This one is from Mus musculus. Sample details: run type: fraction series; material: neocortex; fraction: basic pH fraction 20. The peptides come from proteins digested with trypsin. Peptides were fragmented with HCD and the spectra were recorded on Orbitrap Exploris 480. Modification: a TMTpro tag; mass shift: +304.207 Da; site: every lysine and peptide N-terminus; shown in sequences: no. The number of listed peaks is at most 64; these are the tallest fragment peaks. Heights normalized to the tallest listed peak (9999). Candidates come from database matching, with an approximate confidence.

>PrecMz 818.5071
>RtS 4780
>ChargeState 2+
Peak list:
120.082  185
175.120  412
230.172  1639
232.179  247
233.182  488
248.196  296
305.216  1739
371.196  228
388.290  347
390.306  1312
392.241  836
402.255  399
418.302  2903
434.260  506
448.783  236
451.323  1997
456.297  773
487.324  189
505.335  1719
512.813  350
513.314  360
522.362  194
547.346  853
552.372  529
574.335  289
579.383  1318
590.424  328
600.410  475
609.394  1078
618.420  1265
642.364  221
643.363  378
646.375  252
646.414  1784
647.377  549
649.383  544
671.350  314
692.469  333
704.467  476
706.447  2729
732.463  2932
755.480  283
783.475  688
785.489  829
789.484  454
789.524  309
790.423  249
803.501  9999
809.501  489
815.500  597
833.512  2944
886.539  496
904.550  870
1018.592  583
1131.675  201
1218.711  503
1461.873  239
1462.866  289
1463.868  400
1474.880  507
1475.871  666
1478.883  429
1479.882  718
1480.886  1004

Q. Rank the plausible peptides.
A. ISLNTPPGTK (confident)

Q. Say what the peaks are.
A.
305.216,tag ion
390.306,a1
402.255,y5++
418.302,b1
451.323,y1
487.324,b2-H2O
505.335,b2
552.372,y2
590.424,a3
600.410,b3-H2O
609.394,y3
618.420,b3
704.467,a4
706.447,y4
732.463,b4
785.489,y5-H2O
803.501,y5
809.501,parent-H2O++
815.500,b5-H2O
833.512,b5
886.539,y6-H2O
904.550,y6
1018.592,y7
1131.675,y8
1218.711,y9

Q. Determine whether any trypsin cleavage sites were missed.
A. It has none.

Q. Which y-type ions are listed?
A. y1, y2, y3, y4, y5, y6, y7, y8 and y9.

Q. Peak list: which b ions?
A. b1, b2, b3, b4 and b5.

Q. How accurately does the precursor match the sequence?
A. With a calculated m/z of 818.4999, the error comes to +8.8 ppm.